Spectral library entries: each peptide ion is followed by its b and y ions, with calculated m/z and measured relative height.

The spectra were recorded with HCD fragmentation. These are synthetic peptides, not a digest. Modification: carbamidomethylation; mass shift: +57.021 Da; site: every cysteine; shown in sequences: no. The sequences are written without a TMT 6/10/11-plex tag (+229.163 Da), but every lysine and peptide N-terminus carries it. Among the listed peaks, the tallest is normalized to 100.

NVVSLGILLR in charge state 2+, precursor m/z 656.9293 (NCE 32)
175.119 100 y1
288.203 7 y2
344.213 56 b1
401.287 7 y3
443.282 66 b2
514.371 5 y4
542.350 51 b3
571.393 20 y5
629.382 37 b4
684.477 15 y6
742.466 24 b5
771.509 56 y7
799.488 100 b6
870.577 85 y8
912.572 95 b7
969.646 54 y9
1025.656 66 b8
1138.740 34 b9

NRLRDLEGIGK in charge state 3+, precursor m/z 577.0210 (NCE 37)
344.213 7 b1
376.276 39 y1
385.253 42 b4++
433.297 100 y2
442.767 96 b5++
499.309 15 b6++
500.314 9 b2
546.381 32 y3
563.830 45 b7++
592.341 17 b8++
603.403 81 y4
615.374 12 y9++
648.883 11 b9++
677.394 12 b10++
732.445 16 y5
845.529 69 y6
960.556 18 y7

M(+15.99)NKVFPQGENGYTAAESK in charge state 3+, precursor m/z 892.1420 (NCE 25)
463.308 29 y2
547.825 57 b5++
592.350 14 y3
660.381 14 b7++
663.387 29 y4
734.425 29 y5
753.413 14 b9++
790.891 14 y13++
810.434 14 b10++
835.472 43 y6
838.945 100 b11++
864.426 14 y14++
920.477 43 b12++
971.001 14 b13++
1094.643 29 b5
1106.559 14 b16++
1169.600 14 y9

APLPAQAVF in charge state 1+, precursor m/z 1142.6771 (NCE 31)
301.207 49 b1
398.260 19 b2
464.250 2 y4
511.344 100 b3
608.397 4 b4
632.340 29 y6
679.434 27 b5
745.424 3 y7
807.493 48 b6
842.477 20 y8
878.530 51 b7
977.598 34 b8

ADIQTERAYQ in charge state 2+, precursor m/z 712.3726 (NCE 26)
147.076 14 y1
301.207 15 b1
310.140 16 y2
416.234 76 b2
522.288 31 b7++
529.318 21 b3
537.278 30 y4
557.806 11 b8++
639.338 79 b9++
657.377 26 b4
666.321 5 y5
758.425 14 b5
767.368 13 y6
887.467 29 b6
1008.511 100 y8
1123.538 26 y9

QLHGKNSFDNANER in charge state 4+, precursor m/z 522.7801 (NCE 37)
120.081 11 immonium F
175.119 67 y1
304.162 8 y2
304.690 40 b3++
333.200 21 b4++
341.555 18 b5+++
358.229 64 b1
379.570 63 b6+++
408.580 36 b7+++
418.204 28 y3
471.313 100 b2
489.242 35 y4
495.945 44 b9+++
511.829 13 b5++
533.960 25 b10+++
568.851 21 b6++
603.284 74 y5
608.372 11 b3
712.360 10 y10++
718.311 58 y6
740.871 67 y11++
743.414 11 b9++
865.380 27 y7
952.412 17 y8
1066.455 16 y9

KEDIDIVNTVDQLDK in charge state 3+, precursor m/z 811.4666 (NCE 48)
294.218 1 b1++
358.739 5 b2++
376.276 26 y1
416.252 49 b3++
472.794 4 b4++
491.303 10 y2
530.308 100 b5++
586.850 7 b6++
587.428 2 b1
604.387 5 y3
636.384 1 b7++
693.406 1 b8++
716.471 2 b2
732.445 3 y4
831.498 9 b3
847.472 2 y5
1059.609 11 b5

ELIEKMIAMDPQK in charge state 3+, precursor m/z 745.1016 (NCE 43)
301.197 2 y3++
359.213 37 b1
376.276 44 y1
472.297 28 b2
504.334 10 y2
536.344 26 b5++
585.381 15 b3
601.387 100 y3
601.865 23 b6++
658.407 14 b7++
693.925 10 b8++
714.424 13 b4
716.414 5 y4
759.445 3 b9++
760.441 2 y9++
816.959 14 b10++
847.455 2 y5
918.492 4 y6
1031.576 2 y7
1071.681 3 b5
1162.616 2 y8
1202.722 2 b6
1315.806 1 b7